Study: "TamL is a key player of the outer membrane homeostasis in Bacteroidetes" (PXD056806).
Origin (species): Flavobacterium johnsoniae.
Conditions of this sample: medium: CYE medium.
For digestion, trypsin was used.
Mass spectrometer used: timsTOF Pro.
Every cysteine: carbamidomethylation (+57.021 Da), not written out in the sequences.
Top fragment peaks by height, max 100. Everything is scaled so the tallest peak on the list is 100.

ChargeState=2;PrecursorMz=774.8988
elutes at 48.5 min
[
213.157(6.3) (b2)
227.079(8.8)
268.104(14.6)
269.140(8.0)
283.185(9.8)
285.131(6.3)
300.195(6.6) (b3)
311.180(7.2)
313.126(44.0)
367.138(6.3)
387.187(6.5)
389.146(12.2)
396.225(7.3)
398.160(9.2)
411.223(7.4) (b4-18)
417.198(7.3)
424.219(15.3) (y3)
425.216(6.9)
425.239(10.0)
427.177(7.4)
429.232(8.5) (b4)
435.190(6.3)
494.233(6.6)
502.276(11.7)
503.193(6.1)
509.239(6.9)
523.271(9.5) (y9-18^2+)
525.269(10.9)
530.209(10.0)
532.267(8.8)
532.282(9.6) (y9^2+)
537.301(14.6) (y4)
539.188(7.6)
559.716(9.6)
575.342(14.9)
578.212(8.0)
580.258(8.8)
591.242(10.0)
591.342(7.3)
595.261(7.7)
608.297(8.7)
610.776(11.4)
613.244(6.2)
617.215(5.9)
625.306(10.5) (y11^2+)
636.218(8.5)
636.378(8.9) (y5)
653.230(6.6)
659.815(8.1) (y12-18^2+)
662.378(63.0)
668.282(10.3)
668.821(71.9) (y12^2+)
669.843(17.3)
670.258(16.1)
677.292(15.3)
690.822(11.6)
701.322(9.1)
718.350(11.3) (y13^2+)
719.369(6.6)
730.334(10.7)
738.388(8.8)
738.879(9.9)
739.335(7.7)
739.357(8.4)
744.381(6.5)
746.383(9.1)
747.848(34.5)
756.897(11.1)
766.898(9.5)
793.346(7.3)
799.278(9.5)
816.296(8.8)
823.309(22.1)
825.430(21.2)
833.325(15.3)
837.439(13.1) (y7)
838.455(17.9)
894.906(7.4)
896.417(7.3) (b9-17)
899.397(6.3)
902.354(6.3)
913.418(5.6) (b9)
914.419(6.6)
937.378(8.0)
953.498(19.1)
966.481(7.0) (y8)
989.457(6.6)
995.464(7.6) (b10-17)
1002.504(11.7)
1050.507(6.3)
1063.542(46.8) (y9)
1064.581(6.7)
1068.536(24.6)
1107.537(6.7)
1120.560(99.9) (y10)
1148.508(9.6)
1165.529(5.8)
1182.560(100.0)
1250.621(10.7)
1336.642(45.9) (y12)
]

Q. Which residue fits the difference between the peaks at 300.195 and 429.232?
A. The gap equals 129.037 and corresponds to glutamate (E), which has a residue mass of 129.043.

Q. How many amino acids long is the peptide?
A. Residues: 14.

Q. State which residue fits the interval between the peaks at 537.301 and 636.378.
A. The step is 99.077; valine (V) has residue mass 99.068 and matches it.

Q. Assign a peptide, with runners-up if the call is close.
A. IVSEGPENSVLNYK - near certain, 99%

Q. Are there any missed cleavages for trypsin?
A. No site was missed.

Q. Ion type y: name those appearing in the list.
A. y3, y4, y5, y7, y8, y9, y10, y11, y12 and y13.

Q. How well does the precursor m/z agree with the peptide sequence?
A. -0.1 ppm, based on a calculated m/z of 774.8988.

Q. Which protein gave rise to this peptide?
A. DUF4861 domain-containing protein (SAMN05444388_11299, A0A1M5TZ31), residues 256 to 269.